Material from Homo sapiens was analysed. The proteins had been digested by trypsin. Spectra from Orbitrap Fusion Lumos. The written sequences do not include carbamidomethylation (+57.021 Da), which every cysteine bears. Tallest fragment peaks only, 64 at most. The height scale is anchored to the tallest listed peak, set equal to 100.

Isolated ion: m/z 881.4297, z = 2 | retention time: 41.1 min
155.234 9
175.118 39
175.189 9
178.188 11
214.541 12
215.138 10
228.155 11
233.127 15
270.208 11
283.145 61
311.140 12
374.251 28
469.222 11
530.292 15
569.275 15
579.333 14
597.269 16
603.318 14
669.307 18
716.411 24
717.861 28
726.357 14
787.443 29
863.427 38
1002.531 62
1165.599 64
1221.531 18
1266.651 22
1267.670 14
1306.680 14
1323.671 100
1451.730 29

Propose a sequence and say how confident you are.
FYQGTYSQALNDAKR [confident]

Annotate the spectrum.
y12 1323.671
y10 1165.599
y9 1002.531
a2 283.145
y1 175.118
y13 1451.730
y7 787.443
y13-NH3++ 717.861
y3 374.251
y6 716.411
y11 1266.651
b5 597.269
a5 569.275
y5 603.318
y13++ 726.357
b2 311.140

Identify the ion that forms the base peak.
That's y12 at m/z 1323.671, in other words the last 12 residues (GTYSQALNDAKR), charge 1+.

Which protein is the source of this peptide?
FAS-associated factor 2 (FAF2, Q96CS3), residues 154 to 168.